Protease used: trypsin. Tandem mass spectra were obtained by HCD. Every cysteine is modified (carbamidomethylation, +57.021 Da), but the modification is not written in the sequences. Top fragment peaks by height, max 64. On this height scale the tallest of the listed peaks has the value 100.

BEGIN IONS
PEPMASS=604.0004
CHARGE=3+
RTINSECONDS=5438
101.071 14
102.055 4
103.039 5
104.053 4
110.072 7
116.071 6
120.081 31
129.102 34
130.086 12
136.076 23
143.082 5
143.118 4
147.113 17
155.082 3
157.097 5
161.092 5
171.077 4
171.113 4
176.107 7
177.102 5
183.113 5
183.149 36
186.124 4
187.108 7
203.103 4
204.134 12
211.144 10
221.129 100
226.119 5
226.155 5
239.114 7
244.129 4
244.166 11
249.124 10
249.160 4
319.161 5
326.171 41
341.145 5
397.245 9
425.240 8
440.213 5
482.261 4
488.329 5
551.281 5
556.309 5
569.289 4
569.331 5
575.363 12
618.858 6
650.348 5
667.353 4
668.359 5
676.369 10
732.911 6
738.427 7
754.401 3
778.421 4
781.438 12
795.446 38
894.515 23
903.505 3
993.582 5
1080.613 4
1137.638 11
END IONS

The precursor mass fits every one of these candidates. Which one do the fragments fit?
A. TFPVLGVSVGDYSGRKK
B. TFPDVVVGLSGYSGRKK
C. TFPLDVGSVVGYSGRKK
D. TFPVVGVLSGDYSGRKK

Final answer: C, TFPLDVGSVVGYSGRKK.

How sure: 99%
Peak annotations: 221.129: a2; 326.171: PLD internal; 795.446: y7; 183.149: PL-28 internal; 129.102: y1-18; 120.081: F immonium; 136.076: Y immonium; 894.515: y8; 147.113: y1; 575.363: y5; 781.438: y15^2; 130.086: y1-17; 1137.638: y11; 211.144: PL internal; 676.369: y13^2; 249.124: b2; 425.240: PLDV internal; 187.108: SV internal; 738.427: y6; 618.858: y12^2; 732.911: y14^2; 226.119: VGS-18 internal; 993.582: y9; 157.097: VG internal; 488.329: y4; 244.129: VGS internal; 778.421: y7-17; 1080.613: y10; 482.261: PLDVG internal; 569.289: PLDVGS internal